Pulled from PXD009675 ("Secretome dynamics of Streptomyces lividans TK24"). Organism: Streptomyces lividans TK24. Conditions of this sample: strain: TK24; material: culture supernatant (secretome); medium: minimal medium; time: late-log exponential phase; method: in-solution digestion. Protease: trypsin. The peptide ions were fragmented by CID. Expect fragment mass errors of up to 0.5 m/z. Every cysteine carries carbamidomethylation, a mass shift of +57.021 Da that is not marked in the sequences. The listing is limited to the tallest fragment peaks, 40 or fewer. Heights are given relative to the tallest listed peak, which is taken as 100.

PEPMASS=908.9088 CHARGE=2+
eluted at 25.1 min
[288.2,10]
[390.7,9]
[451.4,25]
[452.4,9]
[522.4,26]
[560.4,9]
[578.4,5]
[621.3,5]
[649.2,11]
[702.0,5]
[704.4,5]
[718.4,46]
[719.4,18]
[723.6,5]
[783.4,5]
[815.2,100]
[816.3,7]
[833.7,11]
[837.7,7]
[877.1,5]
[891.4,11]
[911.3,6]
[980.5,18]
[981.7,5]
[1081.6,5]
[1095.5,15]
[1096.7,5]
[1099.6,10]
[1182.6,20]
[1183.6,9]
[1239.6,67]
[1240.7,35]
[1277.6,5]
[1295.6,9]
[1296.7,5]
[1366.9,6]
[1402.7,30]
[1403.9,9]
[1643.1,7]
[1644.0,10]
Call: TSPEYGSDM(+15.99)DPVAYLR (99%)
PTMs: oxidation on M9
Elemental formula: C78H117N19O29S
Error: +2.5 ppm
Matched intensity: 84%
Bonds covered: 12 of 15
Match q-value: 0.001
Stretches of unproven order: T1-S2, P3-E4, L15-R16
Labelled peaks:
* 288.2 = y2
* 451.4 = y3
* 452.4 = y3 13C
* 522.4 = y4
* 560.4 = b5-H2O
* 578.4 = b5
* 621.3 = y5
* 702.0 = y12++
* 704.4 = b7-H2O
* 718.4 = y6
* 719.4 = y6 13C
* 815.2 = y14++
* 833.7 = y7
* 837.7 = b8
* 980.5 = y8
* 1081.6 = b10-H2O
* 1095.5 = y9
* 1096.7 = y9 13C
* 1099.6 = b10
* 1182.6 = y10
* 1183.6 = y10 13C
* 1239.6 = y11
* 1240.7 = y11 13C
* 1277.6 = b12-H2O
* 1295.6 = b12
* 1296.7 = b12 13C
* 1402.7 = y12